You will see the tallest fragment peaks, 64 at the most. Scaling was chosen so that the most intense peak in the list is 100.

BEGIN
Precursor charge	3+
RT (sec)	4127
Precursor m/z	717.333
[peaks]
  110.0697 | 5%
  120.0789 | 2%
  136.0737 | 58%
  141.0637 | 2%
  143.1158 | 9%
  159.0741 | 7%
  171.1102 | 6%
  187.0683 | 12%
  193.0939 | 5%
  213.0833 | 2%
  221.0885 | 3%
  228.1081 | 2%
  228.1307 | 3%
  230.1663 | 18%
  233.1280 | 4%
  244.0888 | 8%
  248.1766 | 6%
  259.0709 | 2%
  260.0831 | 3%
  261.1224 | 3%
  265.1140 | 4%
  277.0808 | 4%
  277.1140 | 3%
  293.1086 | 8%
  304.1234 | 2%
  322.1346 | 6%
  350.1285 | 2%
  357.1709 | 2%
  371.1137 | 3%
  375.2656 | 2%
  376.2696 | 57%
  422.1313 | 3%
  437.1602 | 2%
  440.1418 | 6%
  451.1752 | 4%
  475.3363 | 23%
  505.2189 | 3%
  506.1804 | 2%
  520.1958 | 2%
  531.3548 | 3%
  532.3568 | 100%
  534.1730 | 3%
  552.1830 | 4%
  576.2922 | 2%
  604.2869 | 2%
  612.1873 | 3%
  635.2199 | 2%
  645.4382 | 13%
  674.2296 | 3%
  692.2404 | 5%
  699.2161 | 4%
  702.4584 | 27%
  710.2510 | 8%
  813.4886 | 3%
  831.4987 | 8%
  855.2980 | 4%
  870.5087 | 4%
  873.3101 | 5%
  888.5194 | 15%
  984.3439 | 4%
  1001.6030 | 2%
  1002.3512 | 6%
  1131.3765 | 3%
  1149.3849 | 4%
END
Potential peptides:
1) TGYESGDYEM(ox)LGEGLGVK(tmt) (confident, 99%)
Theoretical neutral mass: 2149.0088 Da
Intensity explained: 89%
Bonds covered: 14 of 17
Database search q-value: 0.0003
Peaks accounted for:
mz,ion
136.07,imm(Y)
141.06,b2-18
143.12,internal LG-28
159.07,b2
171.11,internal LG
187.07,internal GE
193.09,internal GY-28
221.09,internal GY
228.13,internal GLG
230.17,whole tag
233.13,internal M(ox)L-28
244.09,internal GEG
259.07,internal EM(ox)-18
260.08,internal SGD
261.12,internal M(ox)L
265.11,internal YE-28
277.08,internal EM(ox)
293.11,internal YE
304.12,b3-18
322.13,b3
350.13,internal GYE
357.17,internal LGEG
376.27,y1
422.13,internal YEM(ox)-18
437.16,internal GYES
440.14,internal YEM(ox)
451.18,b4
475.34,y2
520.20,b5-18
532.36,y3
645.44,y4
692.24,b7-18
702.46,y5
710.25,b7
813.49,y6-18
831.50,y6
855.30,b8-18
870.51,y7-18
873.31,b8
888.52,y7
984.34,b9-18
1001.60,y8
1002.35,b9
1131.38,b10-18
1149.38,b10

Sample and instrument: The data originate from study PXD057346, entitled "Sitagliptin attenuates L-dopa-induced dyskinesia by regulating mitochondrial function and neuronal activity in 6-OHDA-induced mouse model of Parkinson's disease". The sample material stems from Mus musculus. Experimental condition: run type: fraction series; material: striatum; mixed conditions: vehicle + L-dopa and sitagliptin + L-dopa; fraction: fraction 03. Proteins were cut into peptides with trypsin. Spectra were acquired by HCD fragmentation; the instrument was Orbitrap Exploris 240.